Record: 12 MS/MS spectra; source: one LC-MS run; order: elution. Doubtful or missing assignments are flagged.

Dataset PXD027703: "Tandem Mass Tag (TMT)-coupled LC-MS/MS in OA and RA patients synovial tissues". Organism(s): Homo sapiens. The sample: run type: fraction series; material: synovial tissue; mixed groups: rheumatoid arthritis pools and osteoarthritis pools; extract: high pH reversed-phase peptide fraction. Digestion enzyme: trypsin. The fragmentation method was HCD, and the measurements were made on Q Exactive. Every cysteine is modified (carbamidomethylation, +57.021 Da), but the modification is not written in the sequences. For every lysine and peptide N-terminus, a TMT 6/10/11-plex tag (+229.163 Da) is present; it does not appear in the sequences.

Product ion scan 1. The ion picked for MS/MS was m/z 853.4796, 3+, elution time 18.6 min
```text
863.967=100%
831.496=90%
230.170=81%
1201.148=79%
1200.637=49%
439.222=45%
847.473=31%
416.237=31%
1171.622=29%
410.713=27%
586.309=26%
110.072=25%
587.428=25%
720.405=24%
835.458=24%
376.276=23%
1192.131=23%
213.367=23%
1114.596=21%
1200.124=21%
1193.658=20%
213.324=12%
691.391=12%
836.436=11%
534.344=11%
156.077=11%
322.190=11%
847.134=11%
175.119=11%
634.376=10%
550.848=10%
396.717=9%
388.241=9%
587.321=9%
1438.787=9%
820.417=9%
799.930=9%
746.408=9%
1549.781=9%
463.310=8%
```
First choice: KEDLRPSAPQQEGEASK at M+1 (0.90)
Annotated peaks: 376.276: y1+, 463.310: y2+, 534.344: y3+, 720.405: y5+, 863.967: y14++, 587.428: b1+, 831.496: b3+, 550.848: b5++, 634.376: b7-NH3++, 847.134: prec-H2O+++, 847.473: prec-NH3+++, 230.170: intact tag

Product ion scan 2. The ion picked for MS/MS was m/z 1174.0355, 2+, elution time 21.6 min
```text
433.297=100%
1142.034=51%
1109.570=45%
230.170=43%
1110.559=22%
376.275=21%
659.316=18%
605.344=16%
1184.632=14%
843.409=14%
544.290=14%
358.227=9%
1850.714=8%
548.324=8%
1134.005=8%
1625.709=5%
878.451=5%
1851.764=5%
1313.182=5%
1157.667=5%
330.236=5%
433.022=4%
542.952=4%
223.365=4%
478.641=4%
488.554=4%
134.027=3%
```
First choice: QGENGQMM[+15.9949]SCTCLGN[+0.9840]GK (0.50) / QGENGQM[+15.9949]MSCTCLGN[+0.9840]GK (0.50)
Same sequence; the site is what is uncertain.
Annotated peaks (top candidate): 376.275: y1+, 433.297: y2+, 548.324: y3+, 605.344: y4+, 878.451: y6+, 358.227: b1+, 544.290: b3+, 843.409: b6+, 330.236: a1+, 1142.034: prec-CH4SO++, 230.170: intact tag

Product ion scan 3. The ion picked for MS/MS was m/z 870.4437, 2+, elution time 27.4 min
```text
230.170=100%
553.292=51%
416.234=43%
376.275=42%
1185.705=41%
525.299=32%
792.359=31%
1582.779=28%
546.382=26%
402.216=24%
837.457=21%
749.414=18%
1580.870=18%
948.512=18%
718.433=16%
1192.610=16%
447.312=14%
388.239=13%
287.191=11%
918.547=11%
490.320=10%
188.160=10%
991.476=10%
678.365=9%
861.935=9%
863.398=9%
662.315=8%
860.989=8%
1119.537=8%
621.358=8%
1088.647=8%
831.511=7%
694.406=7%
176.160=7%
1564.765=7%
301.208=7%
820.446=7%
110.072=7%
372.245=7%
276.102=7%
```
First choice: GDFGADAQGAMNK (0.99)
Annotated peaks: 376.275: y1+, 490.320: y2+, 621.358: y3+, 749.414: y5+, 948.512: y7+, 287.191: b1+, 402.216: b2+, 792.359: b6+, 863.398: b7+, 991.476: b8+, 1119.537: b10+, 861.935: prec-NH3++, 230.170: intact tag

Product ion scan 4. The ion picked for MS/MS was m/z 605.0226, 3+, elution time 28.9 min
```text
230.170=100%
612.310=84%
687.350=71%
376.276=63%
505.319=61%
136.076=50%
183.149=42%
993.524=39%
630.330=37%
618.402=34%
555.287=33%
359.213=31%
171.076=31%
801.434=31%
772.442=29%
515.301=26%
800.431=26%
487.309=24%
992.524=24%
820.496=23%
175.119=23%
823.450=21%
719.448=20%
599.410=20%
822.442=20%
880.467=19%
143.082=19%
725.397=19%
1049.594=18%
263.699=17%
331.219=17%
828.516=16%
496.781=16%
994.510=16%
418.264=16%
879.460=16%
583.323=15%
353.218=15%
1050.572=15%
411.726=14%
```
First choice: KMVM[+15.9949]ETIEK at M+1 (0.50) / KM[+15.9949]VMETIEK at M+1 (0.45)
Same sequence; the site is what is uncertain.
Annotated peaks (top candidate): 376.276: y1+, 505.319: y2+, 618.402: y3+, 719.448: y4+, 487.309: y2-H2O+, 230.170: intact tag

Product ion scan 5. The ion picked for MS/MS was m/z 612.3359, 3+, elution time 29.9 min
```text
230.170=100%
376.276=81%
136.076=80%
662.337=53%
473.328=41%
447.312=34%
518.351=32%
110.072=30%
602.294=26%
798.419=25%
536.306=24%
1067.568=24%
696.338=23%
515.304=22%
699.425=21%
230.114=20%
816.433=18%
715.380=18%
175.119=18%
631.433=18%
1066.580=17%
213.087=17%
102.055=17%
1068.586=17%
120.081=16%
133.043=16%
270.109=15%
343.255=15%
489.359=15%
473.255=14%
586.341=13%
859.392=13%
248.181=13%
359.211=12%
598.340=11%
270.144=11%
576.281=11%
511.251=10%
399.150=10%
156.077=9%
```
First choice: DLGM[+15.9949]PDGEAALAAK at M+2 (0.90)
Annotated peaks: 376.276: y1+, 447.312: y2+, 518.351: y3+, 631.433: y4+, 515.304: b3+, 662.337: b4+, 598.340: b4-CH4SO+, 270.109: PDG internal, 399.150: PDGE internal, 102.055: imm(E), 230.170: intact tag

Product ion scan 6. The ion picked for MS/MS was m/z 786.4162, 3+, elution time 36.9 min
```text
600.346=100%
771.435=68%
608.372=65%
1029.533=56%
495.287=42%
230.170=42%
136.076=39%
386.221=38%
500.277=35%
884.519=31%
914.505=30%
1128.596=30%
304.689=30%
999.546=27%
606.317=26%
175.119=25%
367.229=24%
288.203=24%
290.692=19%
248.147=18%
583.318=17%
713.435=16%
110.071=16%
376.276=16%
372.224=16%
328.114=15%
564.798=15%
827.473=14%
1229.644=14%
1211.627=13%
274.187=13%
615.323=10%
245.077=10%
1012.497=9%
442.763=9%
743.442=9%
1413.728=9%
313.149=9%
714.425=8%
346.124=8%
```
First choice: HQLYIDETVN[+0.9840]SNIPTNLR (0.75) / HQLYIDETVNSNIPTNLR at M+1 (0.20)
The 1 Da shift has two readings: isotope or deamidation.
Annotated peaks (top candidate): 175.119: y1+, 288.203: y2+, 600.346: y5+, 713.435: y6+, 827.473: y7+, 914.505: y8+, 1029.533: y9+, 367.229: b1+, 495.287: b2+, 248.147: b2++, 608.372: b3+, 304.689: b3++, 771.435: b4+, 386.221: b4++, 884.519: b5+, 442.763: b5++, 999.546: b6+, 500.277: b6++, 1128.596: b7+, 564.798: b7++, 1229.644: b8+, 615.323: b8++, 583.318: y5-NH3+, 1012.497: y9-NH3+, 1211.627: b8-H2O+, 606.317: b8-H2O++, 743.442: a4+, 245.077: DE internal, 313.149: PTN internal, 328.114: DET-H2O internal, 346.124: DET internal, 110.071: imm(H), 136.076: imm(Y), 230.170: intact tag

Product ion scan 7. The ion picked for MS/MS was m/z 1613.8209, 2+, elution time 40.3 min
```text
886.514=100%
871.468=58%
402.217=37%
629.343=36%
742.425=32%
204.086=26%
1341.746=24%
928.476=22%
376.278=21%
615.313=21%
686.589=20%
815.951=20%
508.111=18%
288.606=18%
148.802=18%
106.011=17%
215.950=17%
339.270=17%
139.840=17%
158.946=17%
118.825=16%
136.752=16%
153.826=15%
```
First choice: GDINIEGPSM[+15.9949]NIEGPDLNVEGPEGGLK at M+1 (0.60) / GDINIEGPSMNIEGP[+15.9949]DLNVEGPEGGLK at M+1 (0.15) / GDINIEGP[+15.9949]SMNIEGPDLNVEGPEGGLK at M+1 (0.15)
Same sequence; the site is what is uncertain.
Annotated peaks (top candidate): 376.278: y1+, 886.514: y7+, 1341.746: y11+, 402.217: b2+, 629.343: b4+, 742.425: b5+, 871.468: b6+, 928.476: b7+

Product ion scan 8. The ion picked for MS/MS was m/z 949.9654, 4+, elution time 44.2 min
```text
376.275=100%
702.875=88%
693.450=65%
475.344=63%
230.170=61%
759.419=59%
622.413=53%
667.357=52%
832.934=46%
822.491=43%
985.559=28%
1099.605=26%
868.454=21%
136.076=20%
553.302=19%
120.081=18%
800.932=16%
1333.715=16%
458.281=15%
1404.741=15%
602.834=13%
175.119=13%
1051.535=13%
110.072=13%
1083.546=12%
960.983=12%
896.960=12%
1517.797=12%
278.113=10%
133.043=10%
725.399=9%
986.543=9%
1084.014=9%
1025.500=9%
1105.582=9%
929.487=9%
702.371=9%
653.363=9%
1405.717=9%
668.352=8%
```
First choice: MKEEEVEALM[+15.9949]AGQEDSN[+0.9840]GCINYEAFVK at M+1 (0.85)
Annotated peaks: 376.275: y1+, 475.344: y2+, 622.413: y3+, 693.450: y4+, 822.491: y5+, 985.559: y6+, 1099.605: y7+, 1105.582: b5+, 553.302: b5++, 602.834: b6++, 1333.715: b7+, 667.357: b7++, 1404.741: b8+, 702.875: b8++, 759.419: b9++, 832.934: b10++, 868.454: b11++, 896.960: b12++, 960.983: b13++, 278.113: NY internal, 120.081: imm(F), 133.043: imm(C(cam)), 136.076: imm(Y), 230.170: intact tag

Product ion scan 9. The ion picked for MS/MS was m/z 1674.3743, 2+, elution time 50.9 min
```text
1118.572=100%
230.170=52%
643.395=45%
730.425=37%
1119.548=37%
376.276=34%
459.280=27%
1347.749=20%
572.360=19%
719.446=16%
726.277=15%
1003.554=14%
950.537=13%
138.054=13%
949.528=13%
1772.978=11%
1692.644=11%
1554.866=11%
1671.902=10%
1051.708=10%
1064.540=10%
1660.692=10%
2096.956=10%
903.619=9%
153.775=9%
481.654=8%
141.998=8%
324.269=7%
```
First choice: TQLASWSDPTEETGPVAGILDTETLEK at M+1 (0.90)
Annotated peaks: 376.276: y1+, 719.446: y4+, 949.528: y6+, 1347.749: y10+, 1772.978: y15+, 459.280: b2+, 572.360: b3+, 643.395: b4+, 730.425: b5+, 1003.554: b7+, 1118.572: b8+, 230.170: intact tag, 950.537: y6+ M+1

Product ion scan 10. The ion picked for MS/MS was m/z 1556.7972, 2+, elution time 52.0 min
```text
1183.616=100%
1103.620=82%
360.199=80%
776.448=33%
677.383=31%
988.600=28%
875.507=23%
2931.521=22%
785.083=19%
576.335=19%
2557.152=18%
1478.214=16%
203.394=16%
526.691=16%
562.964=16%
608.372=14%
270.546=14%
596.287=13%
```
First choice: AFQTVVLDPEGDAQIDPNWVVLN[+0.9840]QGR at M+1 (0.85)
Annotated peaks: 360.199: y3+, 1183.616: y10+, 576.335: b3+, 677.383: b4+, 776.448: b5+, 875.507: b6+, 988.600: b7+, 1103.620: b8+

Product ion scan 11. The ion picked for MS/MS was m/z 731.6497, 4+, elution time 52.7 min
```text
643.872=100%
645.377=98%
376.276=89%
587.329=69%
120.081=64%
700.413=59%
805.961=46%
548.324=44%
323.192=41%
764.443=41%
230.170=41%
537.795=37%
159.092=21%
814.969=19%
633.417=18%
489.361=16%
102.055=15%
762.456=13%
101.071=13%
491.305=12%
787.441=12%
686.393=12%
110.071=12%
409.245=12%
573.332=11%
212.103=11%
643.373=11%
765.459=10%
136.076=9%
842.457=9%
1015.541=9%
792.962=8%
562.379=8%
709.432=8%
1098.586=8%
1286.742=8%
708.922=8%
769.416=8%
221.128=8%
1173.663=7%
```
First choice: DKDQEVLLQTFLDDASPGDK at M+2 (0.99)
Annotated peaks: 376.276: y1+, 491.305: y2+, 548.324: y3+, 645.377: y4+, 323.192: y4++, 409.245: b3++, 537.795: b5++, 587.329: b6++, 1286.742: b7+, 643.872: b7++, 700.413: b8++, 764.443: b9++, 814.969: b10++, 805.961: b10-H2O++, 101.071: imm(Q), 102.055: imm(E), 120.081: imm(F), 230.170: intact tag

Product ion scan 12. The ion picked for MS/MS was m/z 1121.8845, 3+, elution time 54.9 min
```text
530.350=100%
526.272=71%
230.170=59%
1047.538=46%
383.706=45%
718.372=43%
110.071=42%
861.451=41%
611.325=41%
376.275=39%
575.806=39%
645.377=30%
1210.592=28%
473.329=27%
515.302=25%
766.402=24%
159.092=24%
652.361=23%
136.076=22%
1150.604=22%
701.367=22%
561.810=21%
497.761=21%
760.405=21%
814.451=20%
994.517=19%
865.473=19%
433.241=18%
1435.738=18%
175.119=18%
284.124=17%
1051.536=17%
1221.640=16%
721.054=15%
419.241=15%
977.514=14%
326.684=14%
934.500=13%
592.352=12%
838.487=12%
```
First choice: DGIHNVEGVAVDWMGDNLYWTDDGPK at M+2 (0.95)
Annotated peaks: 376.275: y1+, 473.329: y2+, 530.350: y3+, 645.377: y4+, 760.405: y5+, 861.451: y6+, 1047.538: y7+, 1210.592: y8+, 515.302: b3+, 652.361: b4+, 326.684: b4++, 766.402: b5+, 383.706: b5++, 865.473: b6+, 433.241: b6++, 994.517: b7+, 497.761: b7++, 1051.536: b8+, 526.272: b8++, 1150.604: b9+, 575.806: b9++, 1221.640: b10+, 611.325: b10++, 1435.738: b12+, 718.372: b12++, 110.071: imm(H), 136.076: imm(Y), 159.092: imm(W), 230.170: intact tag